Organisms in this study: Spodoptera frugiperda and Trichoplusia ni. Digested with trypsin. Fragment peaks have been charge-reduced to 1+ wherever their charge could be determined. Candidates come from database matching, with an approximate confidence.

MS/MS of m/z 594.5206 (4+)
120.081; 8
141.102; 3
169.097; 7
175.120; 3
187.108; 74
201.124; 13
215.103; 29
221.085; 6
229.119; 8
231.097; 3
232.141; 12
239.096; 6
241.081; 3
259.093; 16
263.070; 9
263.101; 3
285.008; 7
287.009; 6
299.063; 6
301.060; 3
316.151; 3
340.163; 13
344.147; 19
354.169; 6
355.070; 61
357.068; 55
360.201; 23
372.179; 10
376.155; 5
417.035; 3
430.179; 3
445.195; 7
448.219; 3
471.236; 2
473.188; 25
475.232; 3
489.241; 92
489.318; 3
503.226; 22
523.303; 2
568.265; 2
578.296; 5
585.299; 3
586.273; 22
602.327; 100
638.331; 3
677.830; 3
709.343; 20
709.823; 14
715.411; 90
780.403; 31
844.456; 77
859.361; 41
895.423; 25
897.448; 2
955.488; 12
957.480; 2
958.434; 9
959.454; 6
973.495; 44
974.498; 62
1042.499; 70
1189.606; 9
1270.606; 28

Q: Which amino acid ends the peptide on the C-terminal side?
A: Lysine, written K.

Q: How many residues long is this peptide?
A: 21 residues.

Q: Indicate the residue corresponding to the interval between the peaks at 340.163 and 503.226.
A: Observed difference: 163.063. Matching residue: tyrosine (Y). Residue mass: 163.063.

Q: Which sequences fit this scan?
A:
* TTHYPSGDVM[Oxidation]DIFDAADRYGK, probability 99%

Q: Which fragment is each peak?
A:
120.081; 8 [F immonium]
141.102; 3 [none]
169.097; 7 [none]
175.120; 3 [none]
187.108; 74 [y_2-NH3]
201.124; 13 [none]
215.103; 29 [none]
221.085; 6 [none]
229.119; 8 [none]
231.097; 3 [none]
232.141; 12 [none]
239.096; 6 [none]
241.081; 3 [none]
259.093; 16 [none]
263.070; 9 [none]
263.101; 3 [none]
285.008; 7 [none]
287.009; 6 [none]
299.063; 6 [none]
301.060; 3 [none]
316.151; 3 [none]
340.163; 13 [b_3]
344.147; 19 [none]
354.169; 6 [none]
355.070; 61 [none]
357.068; 55 [none]
360.201; 23 [none]
372.179; 10 [none]
376.155; 5 [internal M[Oxidation]DI]
417.035; 3 [none]
430.179; 3 [b_8++]
445.195; 7 [none]
448.219; 3 [y_8++]
471.236; 2 [none]
473.188; 25 [none]
475.232; 3 [a_4]
489.241; 92 [none]
489.318; 3 [none]
503.226; 22 [b_4]
523.303; 2 [y_4]
568.265; 2 [none]
578.296; 5 [y_10++]
585.299; 3 [none]
586.273; 22 [none]
602.327; 100 [none]
638.331; 3 [y_5]
677.830; 3 [none]
709.343; 20 [none]
709.823; 14 [none]
715.411; 90 [none]
780.403; 31 [y_7]
844.456; 77 [none]
859.361; 41 [b_8]
895.423; 25 [y_8]
897.448; 2 [none]
955.488; 12 [none]
957.480; 2 [none]
958.434; 9 [b_9]
959.454; 6 [none]
973.495; 44 [none]
974.498; 62 [none]
1042.499; 70 [y_9]
1189.606; 9 [none]
1270.606; 28 [y_11]

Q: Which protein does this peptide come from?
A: Cytoplasmic aconitate hydratase (LOC113491646, A0A7E5V8A9, Trichoplusia ni), residues 745 to 765.